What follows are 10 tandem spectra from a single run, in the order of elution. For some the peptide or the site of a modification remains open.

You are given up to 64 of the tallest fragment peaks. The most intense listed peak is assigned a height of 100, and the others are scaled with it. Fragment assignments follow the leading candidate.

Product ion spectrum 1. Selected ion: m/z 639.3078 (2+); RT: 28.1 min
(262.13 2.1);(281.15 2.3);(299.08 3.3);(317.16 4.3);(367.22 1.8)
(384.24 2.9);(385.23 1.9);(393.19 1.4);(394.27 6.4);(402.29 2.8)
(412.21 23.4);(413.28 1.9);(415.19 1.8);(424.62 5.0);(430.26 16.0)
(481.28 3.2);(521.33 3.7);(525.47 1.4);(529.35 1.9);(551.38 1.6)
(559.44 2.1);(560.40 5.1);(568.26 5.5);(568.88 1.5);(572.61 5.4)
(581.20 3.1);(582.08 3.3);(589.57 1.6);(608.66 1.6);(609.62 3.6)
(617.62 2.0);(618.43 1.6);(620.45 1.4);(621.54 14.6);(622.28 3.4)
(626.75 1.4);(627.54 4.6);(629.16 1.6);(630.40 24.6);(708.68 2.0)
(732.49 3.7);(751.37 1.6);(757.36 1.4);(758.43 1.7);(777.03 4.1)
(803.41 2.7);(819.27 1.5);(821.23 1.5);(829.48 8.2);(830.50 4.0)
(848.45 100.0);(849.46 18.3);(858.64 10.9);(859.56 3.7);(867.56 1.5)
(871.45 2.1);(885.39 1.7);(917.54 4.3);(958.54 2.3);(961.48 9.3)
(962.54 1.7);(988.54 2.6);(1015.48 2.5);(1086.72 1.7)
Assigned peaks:
m/z 299.08: b4-H2O
m/z 317.16: b4
m/z 402.29: a5
m/z 412.21: b5-H2O
m/z 413.28: b5-H2O+i
m/z 430.26: b5
m/z 481.28: y9²⁺
m/z 521.33: y5
m/z 560.40: y11²⁺
m/z 630.40: p-H2O²⁺
m/z 848.45: y8
m/z 849.46: y8+i
m/z 961.48: y9
m/z 962.54: y9+i
m/z 1015.48: b11-NH3
Top hit: SAGTLPDN(+0.98)GAM(+15.99)VK, 0.95
Intensity explained: 59%
Cleavages seen: 4 of 12
From protein: Phosphoglucomutase (SAMN02745229_01555, A0A1M5YL40)

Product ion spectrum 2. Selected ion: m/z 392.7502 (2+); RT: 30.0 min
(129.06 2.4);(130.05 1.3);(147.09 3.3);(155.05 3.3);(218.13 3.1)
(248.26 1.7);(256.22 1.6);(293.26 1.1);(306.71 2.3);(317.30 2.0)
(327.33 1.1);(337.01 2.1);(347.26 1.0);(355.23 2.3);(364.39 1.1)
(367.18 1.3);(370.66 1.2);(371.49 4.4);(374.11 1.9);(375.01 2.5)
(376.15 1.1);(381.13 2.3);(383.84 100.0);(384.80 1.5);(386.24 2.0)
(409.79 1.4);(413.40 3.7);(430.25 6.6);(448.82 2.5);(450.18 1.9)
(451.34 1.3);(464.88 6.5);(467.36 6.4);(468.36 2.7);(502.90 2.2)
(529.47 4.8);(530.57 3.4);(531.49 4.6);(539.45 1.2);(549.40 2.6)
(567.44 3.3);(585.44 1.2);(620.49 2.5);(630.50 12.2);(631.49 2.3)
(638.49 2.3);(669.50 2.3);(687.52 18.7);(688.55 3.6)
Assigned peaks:
m/z 147.09: y1
m/z 218.13: y2
m/z 317.30: y3
m/z 355.23: b4
m/z 383.84: p-H2O²⁺
m/z 413.40: y4-NH3
m/z 468.36: b5
m/z 529.47: y5
m/z 549.40: b6-H2O
m/z 567.44: b6
m/z 620.49: b7-H2O
m/z 630.50: y6
m/z 631.49: y6+i
m/z 638.49: b7
m/z 669.50: y7-H2O
m/z 687.52: y7
m/z 688.55: y7+i
Top hit: PGTVLVAK, 0.99
Intensity explained: 69%
Cleavages seen: 7 of 7
From protein: Phosphoenolpyruvate-protein phosphotransferase (SAMN02745229_00590, A0A1M5TQV7)

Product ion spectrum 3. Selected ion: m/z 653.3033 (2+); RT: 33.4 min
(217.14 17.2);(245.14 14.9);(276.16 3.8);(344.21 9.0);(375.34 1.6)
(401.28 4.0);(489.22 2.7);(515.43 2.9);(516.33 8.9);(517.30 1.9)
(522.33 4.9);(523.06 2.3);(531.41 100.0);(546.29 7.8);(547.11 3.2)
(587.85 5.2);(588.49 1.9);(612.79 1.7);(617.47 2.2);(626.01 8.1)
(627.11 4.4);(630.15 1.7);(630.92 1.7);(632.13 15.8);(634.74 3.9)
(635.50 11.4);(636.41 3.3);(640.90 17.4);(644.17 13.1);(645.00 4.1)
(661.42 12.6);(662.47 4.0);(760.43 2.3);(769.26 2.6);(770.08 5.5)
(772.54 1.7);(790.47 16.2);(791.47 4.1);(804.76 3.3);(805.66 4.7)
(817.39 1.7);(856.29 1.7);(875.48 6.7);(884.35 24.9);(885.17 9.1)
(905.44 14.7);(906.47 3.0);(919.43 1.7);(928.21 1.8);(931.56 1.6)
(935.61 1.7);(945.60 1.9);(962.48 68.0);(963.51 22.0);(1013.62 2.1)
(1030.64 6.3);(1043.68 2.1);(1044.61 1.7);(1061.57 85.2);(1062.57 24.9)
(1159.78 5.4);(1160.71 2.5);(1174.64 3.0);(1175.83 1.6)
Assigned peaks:
m/z 217.14: a2
m/z 245.14: b2
m/z 276.16: y2
m/z 344.21: b3
m/z 375.34: y3
m/z 401.28: b4
m/z 489.22: y4
m/z 516.33: b5
m/z 517.30: b5+i
m/z 522.33: y10-H2O²⁺
m/z 531.41: y10²⁺
m/z 546.29: y5
m/z 547.11: y5+i
m/z 587.85: y11²⁺
m/z 617.47: a6
m/z 661.42: y6
m/z 662.47: y6+i
m/z 760.43: b7
m/z 790.47: y7
m/z 791.47: y7+i
m/z 817.39: b8
m/z 905.44: y8
m/z 906.47: y8+i
m/z 962.48: y9
m/z 963.51: y9+i
m/z 1013.62: b10-NH3
m/z 1030.64: b10
m/z 1043.68: y10-H2O
m/z 1061.57: y10
m/z 1062.57: y10+i
m/z 1174.64: y11
m/z 1175.83: y11+i
Top hit: MIVGDEN(+0.98)GNVEK, 0.99
Intensity explained: 73%
Cleavages seen: 10 of 11
From protein: inorganic diphosphatase (SAMN02745229_00375, A0A1M5SRM7)

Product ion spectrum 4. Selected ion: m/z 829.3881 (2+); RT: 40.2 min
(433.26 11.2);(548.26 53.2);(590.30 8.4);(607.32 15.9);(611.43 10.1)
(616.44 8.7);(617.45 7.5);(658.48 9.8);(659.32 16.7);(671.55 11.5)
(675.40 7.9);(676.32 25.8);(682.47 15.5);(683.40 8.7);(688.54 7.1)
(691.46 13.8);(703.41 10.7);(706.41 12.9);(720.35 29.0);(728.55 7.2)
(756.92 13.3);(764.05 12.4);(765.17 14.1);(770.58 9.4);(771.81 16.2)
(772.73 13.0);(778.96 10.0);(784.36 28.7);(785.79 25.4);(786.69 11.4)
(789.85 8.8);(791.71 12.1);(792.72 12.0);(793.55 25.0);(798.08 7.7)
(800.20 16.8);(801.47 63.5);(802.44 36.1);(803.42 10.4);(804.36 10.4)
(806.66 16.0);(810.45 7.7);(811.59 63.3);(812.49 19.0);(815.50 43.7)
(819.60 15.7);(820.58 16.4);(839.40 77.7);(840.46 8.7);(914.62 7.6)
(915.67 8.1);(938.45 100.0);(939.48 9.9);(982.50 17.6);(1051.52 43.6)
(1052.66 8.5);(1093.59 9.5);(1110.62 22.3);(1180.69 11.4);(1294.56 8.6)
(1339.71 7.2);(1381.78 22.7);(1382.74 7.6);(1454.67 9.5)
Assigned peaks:
m/z 433.26: y4
m/z 548.26: y5
m/z 590.30: b5-NH3
m/z 607.32: b5
m/z 659.32: y6-NH3
m/z 676.32: y6
m/z 691.46: y12²⁺
m/z 703.41: b6-NH3
m/z 720.35: b6
m/z 801.47: b7-H2O
m/z 802.44: b7-H2O+i
m/z 819.60: b7
m/z 820.58: p-H2O²⁺
m/z 839.40: y7
m/z 840.46: y7+i
m/z 938.45: y8
m/z 939.48: y8+i
m/z 982.50: b8
m/z 1051.52: y9
m/z 1052.66: y9+i
m/z 1093.59: b9-NH3
m/z 1110.62: b9
m/z 1180.69: y10
m/z 1294.56: y11
m/z 1339.71: b11
m/z 1381.78: y12
m/z 1382.74: y12+i
m/z 1454.67: b12
Top hit: IYSNEIVYQN(+0.98)NDGK, 0.70; alternatively IYSNEIVYQNN(+0.98)DGK, 0.30
Localization is not certain.
From protein: ATP-dependent zinc metalloprotease FtsH (ftsH, A0A1M5WLS3)

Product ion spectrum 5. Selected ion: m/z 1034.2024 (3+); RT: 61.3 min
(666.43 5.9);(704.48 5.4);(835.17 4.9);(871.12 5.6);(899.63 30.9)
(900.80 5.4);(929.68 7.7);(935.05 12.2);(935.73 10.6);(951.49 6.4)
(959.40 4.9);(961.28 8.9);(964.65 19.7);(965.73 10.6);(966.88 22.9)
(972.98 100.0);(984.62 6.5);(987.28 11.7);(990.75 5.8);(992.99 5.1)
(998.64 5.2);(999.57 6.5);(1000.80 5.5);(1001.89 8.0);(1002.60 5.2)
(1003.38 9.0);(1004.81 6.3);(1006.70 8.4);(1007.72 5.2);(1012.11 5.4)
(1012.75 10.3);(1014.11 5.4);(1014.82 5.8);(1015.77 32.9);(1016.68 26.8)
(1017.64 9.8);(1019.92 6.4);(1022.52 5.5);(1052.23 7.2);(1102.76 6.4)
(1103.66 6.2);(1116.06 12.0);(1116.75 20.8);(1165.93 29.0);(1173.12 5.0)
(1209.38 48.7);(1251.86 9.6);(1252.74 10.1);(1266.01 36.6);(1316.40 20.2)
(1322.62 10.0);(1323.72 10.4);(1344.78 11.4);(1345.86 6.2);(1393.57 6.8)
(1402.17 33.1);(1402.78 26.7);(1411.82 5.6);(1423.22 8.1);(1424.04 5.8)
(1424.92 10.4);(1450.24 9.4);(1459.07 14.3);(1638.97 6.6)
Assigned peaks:
m/z 666.43: b7-H2O
m/z 899.63: y8
m/z 900.80: y8+i
m/z 951.49: y18²⁺
m/z 972.98: y28³⁺
m/z 987.28: y19²⁺
m/z 999.57: b10
m/z 1012.75: y9
m/z 1116.06: y21²⁺
m/z 1165.93: y22²⁺
m/z 1209.38: y23²⁺
m/z 1266.01: y24²⁺
m/z 1316.40: y25²⁺
m/z 1344.78: y26²⁺
m/z 1402.17: y27²⁺
m/z 1459.07: y28²⁺
Top hit: ALLN(+0.98)GTLSVEEANTENTASTAIPETKPISK, 0.65; alternatively ALLNGTLSVEEANTEN(+0.98)TASTAIPETKPISK, 0.10; alternatively ALLNGTLSVEEAN(+0.98)TENTASTAIPETKPISK, 0.10
Localization is not certain.
From protein: CvpA family protein (SAMN02745229_02021, A0A1M5Z7I7)

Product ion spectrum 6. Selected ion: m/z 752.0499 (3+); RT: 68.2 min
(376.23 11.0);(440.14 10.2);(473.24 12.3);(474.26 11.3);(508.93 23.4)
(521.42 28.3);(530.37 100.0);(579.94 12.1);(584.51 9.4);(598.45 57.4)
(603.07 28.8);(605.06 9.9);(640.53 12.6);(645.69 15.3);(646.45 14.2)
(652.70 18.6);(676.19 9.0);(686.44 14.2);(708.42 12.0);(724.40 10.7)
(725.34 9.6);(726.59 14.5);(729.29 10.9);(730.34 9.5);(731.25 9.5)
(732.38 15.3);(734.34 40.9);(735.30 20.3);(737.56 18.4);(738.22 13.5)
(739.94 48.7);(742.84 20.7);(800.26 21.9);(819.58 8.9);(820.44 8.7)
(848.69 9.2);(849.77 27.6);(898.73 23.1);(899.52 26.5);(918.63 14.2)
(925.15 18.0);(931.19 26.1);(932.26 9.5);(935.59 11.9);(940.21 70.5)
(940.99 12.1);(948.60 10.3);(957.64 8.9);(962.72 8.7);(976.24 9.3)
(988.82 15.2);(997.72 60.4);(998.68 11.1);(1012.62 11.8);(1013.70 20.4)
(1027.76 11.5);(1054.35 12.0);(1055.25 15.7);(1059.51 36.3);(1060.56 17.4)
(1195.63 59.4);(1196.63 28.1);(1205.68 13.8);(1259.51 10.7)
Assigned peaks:
m/z 376.23: b3
m/z 473.24: b4
m/z 530.37: y9²⁺
m/z 579.94: y10²⁺
m/z 598.45: b10²⁺
m/z 732.38: y6
m/z 819.58: b14²⁺
m/z 940.21: y16²⁺
m/z 997.72: y17²⁺
m/z 1054.35: y18²⁺ or b18²⁺
m/z 1059.51: y9
m/z 1060.56: y9+i
m/z 1195.63: b10
m/z 1196.63: b10+i
Top hit: FLDPPLHEFVPTEDADIK(+43.01)K, 0.80; alternatively FLDPPLHEFVPTEDADIKK(+43.01), 0.05
Localization is not certain.
From protein: Pyruvate, phosphate dikinase (SAMN02745229_00955, A0A1M5W8Z3)

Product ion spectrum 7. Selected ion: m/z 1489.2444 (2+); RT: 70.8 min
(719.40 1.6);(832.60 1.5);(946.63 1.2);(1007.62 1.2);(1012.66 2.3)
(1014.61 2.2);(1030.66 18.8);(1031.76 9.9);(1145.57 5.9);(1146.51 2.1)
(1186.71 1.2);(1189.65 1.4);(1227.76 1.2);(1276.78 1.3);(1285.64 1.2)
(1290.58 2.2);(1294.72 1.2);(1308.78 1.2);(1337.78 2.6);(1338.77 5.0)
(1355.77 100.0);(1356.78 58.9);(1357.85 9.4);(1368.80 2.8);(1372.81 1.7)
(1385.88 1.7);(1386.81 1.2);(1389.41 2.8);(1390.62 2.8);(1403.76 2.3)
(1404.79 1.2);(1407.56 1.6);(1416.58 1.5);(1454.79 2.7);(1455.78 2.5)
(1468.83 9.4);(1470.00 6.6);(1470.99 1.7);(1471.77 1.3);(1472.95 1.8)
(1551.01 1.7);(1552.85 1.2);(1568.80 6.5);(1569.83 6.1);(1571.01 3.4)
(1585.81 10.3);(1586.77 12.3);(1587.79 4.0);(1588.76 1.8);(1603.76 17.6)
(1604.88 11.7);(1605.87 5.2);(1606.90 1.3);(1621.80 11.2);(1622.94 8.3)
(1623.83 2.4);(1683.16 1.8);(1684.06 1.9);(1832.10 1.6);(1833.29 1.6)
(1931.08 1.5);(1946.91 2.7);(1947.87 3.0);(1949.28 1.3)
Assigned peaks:
m/z 719.40: y7
m/z 1012.66: y10-H2O
m/z 1030.66: y10
m/z 1031.76: y10+i
m/z 1145.57: y11
m/z 1146.51: y11+i
m/z 1337.78: y13-H2O
m/z 1355.77: y13
m/z 1356.78: y13+i
m/z 1468.83: y14
m/z 1470.00: y14+i
m/z 1603.76: b15-H2O
m/z 1604.88: b15-H2O+i
m/z 1621.80: b15
m/z 1622.94: b15+i
m/z 1946.91: b18
m/z 1947.87: b18+i
Top hit: SITVNDYNTGNDLTIPLDPTLTASQNAK via the M+1 peak, 0.90
Intensity explained: 68%
Cleavages seen: 5 of 27
From protein: Rqc2 homolog RqcH (rqcH, A0A1M5X4V5)

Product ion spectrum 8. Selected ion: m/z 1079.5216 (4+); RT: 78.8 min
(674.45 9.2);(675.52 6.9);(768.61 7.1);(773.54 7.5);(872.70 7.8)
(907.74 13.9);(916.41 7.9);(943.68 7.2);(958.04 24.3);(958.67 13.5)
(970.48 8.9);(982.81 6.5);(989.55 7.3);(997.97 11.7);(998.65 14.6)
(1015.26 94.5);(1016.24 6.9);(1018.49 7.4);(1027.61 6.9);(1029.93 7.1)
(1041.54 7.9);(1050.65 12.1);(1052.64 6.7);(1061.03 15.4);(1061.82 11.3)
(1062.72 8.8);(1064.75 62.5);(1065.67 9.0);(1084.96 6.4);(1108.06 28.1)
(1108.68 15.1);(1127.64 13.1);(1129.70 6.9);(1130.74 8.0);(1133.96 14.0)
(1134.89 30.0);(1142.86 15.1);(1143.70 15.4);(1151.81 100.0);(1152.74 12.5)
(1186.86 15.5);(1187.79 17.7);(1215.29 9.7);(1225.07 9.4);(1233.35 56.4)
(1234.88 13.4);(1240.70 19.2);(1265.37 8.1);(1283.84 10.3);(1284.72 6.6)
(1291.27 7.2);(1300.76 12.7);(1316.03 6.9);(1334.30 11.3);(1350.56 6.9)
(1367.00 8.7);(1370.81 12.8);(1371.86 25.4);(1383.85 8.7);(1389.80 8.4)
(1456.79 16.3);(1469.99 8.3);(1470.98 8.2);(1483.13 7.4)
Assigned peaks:
m/z 958.04: y16²⁺
m/z 997.97: b19-H2O²⁺
m/z 1015.26: y17²⁺
m/z 1041.54: b20-H2O²⁺
m/z 1050.65: b20²⁺
m/z 1064.75: y18²⁺
m/z 1084.96: b21-H2O²⁺
m/z 1108.06: y19²⁺
m/z 1127.64: b12
m/z 1129.70: y9
m/z 1143.70: b22²⁺
m/z 1151.81: y20²⁺
m/z 1233.35: y21²⁺
m/z 1240.70: b13
m/z 1283.84: y22²⁺
m/z 1300.76: y34³⁺
m/z 1334.30: y23²⁺
Top hit: GQTGADSLVNALIDYETTYSSVNPEYIDAPFLTNHDQVR via the M+1 peak, 0.85
Intensity explained: 50%
Cleavages seen: 12 of 38
From protein: Glycosidase (SAMN02745229_03145, A0A1M6BF83)

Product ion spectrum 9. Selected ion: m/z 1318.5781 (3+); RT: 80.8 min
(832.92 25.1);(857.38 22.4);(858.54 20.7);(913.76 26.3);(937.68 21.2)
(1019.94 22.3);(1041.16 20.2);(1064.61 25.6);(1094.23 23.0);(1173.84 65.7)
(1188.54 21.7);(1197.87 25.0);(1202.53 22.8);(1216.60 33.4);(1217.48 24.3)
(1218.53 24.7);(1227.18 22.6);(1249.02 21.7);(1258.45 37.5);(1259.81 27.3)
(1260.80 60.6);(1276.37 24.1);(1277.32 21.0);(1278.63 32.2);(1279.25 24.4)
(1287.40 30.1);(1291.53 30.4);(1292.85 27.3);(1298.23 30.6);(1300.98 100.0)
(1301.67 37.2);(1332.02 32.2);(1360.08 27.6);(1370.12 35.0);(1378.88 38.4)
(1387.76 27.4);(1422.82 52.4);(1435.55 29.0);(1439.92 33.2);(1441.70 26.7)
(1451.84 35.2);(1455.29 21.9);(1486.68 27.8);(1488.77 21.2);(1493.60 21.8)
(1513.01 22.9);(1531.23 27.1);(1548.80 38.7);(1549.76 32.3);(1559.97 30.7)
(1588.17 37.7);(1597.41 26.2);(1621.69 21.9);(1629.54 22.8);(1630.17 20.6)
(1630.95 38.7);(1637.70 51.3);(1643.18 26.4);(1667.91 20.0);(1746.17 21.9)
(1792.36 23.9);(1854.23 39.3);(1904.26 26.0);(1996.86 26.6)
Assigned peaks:
m/z 1387.76: y24²⁺
m/z 1451.84: y26²⁺
m/z 1493.60: y12
m/z 1588.17: y29²⁺
m/z 1630.17: b30²⁺
m/z 1637.70: y30²⁺
m/z 1854.23: b34²⁺
Top hit: QNGESYVDGTGALFDTDGGLETMTYIMDLYNN(+0.98)GYAR via the M+1 peak, 0.40; alternatively QNGESYVDGTGALFDTDGGLETMTYIMDLYN(+0.98)NGYAR via the M+1 peak, 0.05

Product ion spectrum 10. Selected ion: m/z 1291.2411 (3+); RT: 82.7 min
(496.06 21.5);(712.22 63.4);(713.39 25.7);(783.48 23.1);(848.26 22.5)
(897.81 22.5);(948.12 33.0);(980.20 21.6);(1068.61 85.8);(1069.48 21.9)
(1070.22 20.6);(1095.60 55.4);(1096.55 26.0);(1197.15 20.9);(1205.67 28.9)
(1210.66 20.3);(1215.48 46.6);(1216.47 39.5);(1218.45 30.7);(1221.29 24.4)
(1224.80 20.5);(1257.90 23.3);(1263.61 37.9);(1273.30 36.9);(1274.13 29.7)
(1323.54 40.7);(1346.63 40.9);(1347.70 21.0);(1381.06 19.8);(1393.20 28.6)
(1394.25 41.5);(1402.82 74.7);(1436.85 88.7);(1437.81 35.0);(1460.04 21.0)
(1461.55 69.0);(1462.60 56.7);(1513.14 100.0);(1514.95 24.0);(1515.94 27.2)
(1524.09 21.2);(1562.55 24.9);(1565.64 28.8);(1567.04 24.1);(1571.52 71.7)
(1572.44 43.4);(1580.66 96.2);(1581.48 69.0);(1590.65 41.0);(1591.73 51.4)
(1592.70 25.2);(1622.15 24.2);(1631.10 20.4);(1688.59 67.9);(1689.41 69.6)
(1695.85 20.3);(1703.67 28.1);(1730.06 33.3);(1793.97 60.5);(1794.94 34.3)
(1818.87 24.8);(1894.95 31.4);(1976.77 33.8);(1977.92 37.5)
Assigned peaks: nothing assigned
Top hit: unknown

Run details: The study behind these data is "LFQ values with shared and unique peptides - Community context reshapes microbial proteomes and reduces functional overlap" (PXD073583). Synthetic consortia of gut-derived bacteria were grown as single cultures, pairwise cultures and four-member communities in YCFA medium with wheat straw fiber or fructose as the carbon source. Proteomes of cell pellets and supernatants were profiled to test how community partners, versus carbon source, shape each species' protein abundance and functional overlap. Sample conditions: medium: YCFA medium. Enzyme used for proteolysis: trypsin. Dissociation method: CID. The fragment scans are low resolution (about ±0.5 m/z).